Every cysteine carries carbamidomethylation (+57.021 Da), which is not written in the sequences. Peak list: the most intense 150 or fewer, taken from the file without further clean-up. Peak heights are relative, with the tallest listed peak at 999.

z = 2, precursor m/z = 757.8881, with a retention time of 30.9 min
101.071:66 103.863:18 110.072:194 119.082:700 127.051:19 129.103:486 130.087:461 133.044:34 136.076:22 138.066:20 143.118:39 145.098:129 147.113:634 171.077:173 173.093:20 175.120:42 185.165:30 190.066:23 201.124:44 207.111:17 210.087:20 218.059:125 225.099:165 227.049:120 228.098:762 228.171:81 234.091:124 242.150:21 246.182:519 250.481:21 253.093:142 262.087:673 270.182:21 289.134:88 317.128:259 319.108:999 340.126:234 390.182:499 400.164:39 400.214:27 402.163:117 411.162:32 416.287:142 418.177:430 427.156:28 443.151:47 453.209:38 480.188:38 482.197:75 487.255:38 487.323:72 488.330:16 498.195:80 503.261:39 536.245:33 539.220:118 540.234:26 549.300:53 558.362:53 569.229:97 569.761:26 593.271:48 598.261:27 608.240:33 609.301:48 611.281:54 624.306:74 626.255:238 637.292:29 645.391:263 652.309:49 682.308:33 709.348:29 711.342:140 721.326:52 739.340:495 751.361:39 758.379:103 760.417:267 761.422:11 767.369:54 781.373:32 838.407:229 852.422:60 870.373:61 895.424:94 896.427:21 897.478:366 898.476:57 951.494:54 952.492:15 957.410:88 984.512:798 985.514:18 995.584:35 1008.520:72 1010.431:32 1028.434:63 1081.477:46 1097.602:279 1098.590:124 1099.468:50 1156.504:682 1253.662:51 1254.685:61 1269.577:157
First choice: TCGVISHDSAAGIVK (99%)
PTMs: only the fixed ones | Share of listed intensity explained: 65% | Bond coverage: 13 of 14 | Protein match: Aldehyde-alcohol dehydrogenase (adhE, A0A0B7H3C5) | Precursor neutral mass: 1513.762 Da | Order not shown by the fragments: T1-C2
Peak assignments: 110.072 immonium H | 129.103 y1-H2O | 130.087 y1-NH3 | 133.044 immonium C(cam) | 147.113 y1 | 190.066 int. CG-CO | 201.124 int. IS | 218.059 int. CG | 225.099 int. SH | 228.171 y2-H2O | 234.091 a2 | 242.150 int. AGI | 246.182 y2 | 253.093 int. HD | 262.087 b2 | 270.182 int. GVI | 317.128 int. CGV | 319.108 b3 | 340.126 int. SHD | 390.182 a4 | 400.164 b4-H2O | 411.162 int. HDSA | 416.287 y4 | 418.177 b4 | 427.156 int. SHDS | 453.209 int. ISHD | 487.323 y5 | 488.330 y5 isotope | 549.300 y11^2 | 558.362 y6 | 569.761 b12-H2O^2 | 645.391 y7 | 760.417 y8 | 761.422 y8 isotope | 870.373 b8 | 897.478 y9 | 898.476 y9 isotope | 957.410 b9 | 984.512 y10 | 985.514 y10 isotope | 1010.431 b10-H2O | 1028.434 b10 | 1081.477 b11-H2O | 1097.602 y11 | 1099.468 b11 | 1156.504 b12 | 1253.662 y13 | 1269.577 b13

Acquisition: Protease for the digest: trypsin. Tandem mass spectra were obtained on Q Exactive.